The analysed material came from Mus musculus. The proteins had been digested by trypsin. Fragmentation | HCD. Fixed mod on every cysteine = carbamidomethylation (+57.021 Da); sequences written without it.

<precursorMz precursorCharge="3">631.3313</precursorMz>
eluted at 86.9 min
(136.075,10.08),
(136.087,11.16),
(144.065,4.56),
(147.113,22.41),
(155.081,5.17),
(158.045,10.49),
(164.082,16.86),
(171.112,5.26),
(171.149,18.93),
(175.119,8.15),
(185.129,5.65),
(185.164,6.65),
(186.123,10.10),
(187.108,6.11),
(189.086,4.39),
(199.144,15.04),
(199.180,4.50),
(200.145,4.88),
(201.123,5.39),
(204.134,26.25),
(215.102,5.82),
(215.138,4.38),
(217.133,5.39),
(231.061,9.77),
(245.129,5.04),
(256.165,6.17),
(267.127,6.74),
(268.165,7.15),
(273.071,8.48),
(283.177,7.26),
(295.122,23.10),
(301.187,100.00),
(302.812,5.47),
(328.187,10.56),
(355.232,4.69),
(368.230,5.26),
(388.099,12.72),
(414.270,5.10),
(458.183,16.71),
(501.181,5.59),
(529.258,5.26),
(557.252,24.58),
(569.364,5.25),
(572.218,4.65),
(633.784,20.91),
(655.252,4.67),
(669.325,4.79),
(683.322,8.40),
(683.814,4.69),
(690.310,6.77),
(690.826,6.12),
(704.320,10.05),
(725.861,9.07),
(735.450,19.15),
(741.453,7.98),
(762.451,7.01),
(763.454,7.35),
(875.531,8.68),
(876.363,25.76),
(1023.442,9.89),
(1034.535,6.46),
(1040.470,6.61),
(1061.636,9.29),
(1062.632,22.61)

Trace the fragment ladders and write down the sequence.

Precursor m/z 631.3313, charge 3+, neutral mass 1890.972 Da.

The y ladder begins at 19.018 (water plus a proton) and is read from the C-terminus:
y1 147.113: +128.095 = K
y2 204.134: +57.021 = G
y3 301.187: +97.053 = P
y4 414.270: +113.083 = L/I
y ion 741.453: +327.183 = an unresolved gap
Delta (MH+ - last y): 1150.53 = an unresolved gap

b series, N-terminal end first, starting from the mass of a proton (1.007):
b1 164.082: +163.075 = maybe Y
b2 295.122: +131.040 = M
b3 458.183: +163.061 = Y
b4 557.252: +99.069 = V
b5 704.320: +147.068 = F
b7 876.363: +172.043 = tentatively D + G, order unknown
b8 1023.442: +147.079 = F

Joining the ladders at b 1023.442 and y 741.453: 128.09 = K

Reading, N- to C-terminus: [163.075 Da]MYVF[172.043 Da]FK[327.183 Da]LPGK (unresolved stretches are given as masses). L = Leu or Ile.

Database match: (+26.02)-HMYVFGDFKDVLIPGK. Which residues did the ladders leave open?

The gap of 163.075 is (+26.02)-H, calculated 163.075.
The gap of 172.043 is GD, calculated 172.048.
The gap of 327.183 is DVL, calculated 327.179.
Peptide mass: 1890.970 Da (calculated).

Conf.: fairly high, 90%
Assigned peaks:
- 147.113: y1
- 204.134: y2
- 301.187: y3
- 414.270: y4
- 741.453: y7
- 164.082: b1
- 295.122: b2
- 458.183: b3
- 557.252: b4
- 704.320: b5
- 876.363: b7
- 1023.442: b8
- 633.784: b10^2
- 683.322: b11^2
- 186.123: y2-18
- 187.108: y2-17
- 283.177: y3-18
- 136.087: a1
- 267.127: a2
- 529.258: a4
- 155.081: internal PG
- 215.102: internal DV
- 268.165: internal IPG
- 328.187: internal DVL
- 136.075: imm. Y